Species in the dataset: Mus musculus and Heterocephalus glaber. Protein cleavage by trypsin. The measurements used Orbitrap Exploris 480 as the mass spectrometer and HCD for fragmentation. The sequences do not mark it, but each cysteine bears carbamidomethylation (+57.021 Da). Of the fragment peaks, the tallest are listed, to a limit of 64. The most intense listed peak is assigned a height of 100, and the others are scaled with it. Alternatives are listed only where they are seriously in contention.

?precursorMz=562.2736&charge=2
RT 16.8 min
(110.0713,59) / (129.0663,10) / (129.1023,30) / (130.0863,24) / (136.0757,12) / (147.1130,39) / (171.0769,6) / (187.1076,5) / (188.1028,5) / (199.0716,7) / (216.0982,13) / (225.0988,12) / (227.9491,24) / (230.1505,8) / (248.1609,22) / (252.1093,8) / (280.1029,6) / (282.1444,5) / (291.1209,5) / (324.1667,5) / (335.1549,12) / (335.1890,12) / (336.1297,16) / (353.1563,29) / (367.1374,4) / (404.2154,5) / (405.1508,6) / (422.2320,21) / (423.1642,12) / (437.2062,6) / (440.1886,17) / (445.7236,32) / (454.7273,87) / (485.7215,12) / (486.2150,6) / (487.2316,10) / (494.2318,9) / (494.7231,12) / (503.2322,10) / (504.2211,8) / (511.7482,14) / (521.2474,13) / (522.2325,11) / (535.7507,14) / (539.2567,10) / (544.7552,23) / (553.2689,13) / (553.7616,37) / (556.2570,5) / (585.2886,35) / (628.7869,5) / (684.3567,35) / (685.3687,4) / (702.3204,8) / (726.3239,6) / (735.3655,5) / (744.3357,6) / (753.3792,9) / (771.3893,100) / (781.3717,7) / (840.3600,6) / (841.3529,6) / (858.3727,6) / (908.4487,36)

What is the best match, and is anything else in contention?
TNHSVYSSTK (prob. 99%)

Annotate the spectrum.
imm(H) 110.0713; y(1)-H2O 129.1023; y(1)-NH3 130.0863; imm(Y) 136.0757; y(1) 147.1130; int SV 187.1076; a(2) 188.1028; b(2)-NH3 199.0716; b(2) 216.0982; int HS 225.0988; y(2)-H2O 230.1505; y(2) 248.1609; int NH 252.1093; int HSV 324.1667; y(3) 335.1890; b(3)-NH3 336.1297; b(3) 353.1563; y(4)-H2O 404.2154; b(4)-NH3 423.1642; int SVYS 437.2062; b(4) 440.1886; y(8)-H2O^2 445.7236; y(8)^2 454.7273; int HSVY 487.2316; y(9)-NH3^2 503.2322; y(9)^2 511.7482; b(5)-H2O 521.2474; b(5)-NH3 522.2325; b(5) 539.2567; parent-H2O^2 553.2689; parent-NH3^2 553.7616; y(5) 585.2886; y(6) 684.3567; b(6) 702.3204; y(7)-H2O 753.3792; y(7) 771.3893; b(8)-H2O 858.3727; y(8) 908.4487

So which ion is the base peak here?
m/z 771.3893 is labelled y(7), which refers to the last 7 residues (SVYSSTK), charge 1+.

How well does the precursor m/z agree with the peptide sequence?
Expected m/z 562.2726; deviation +1.9 ppm.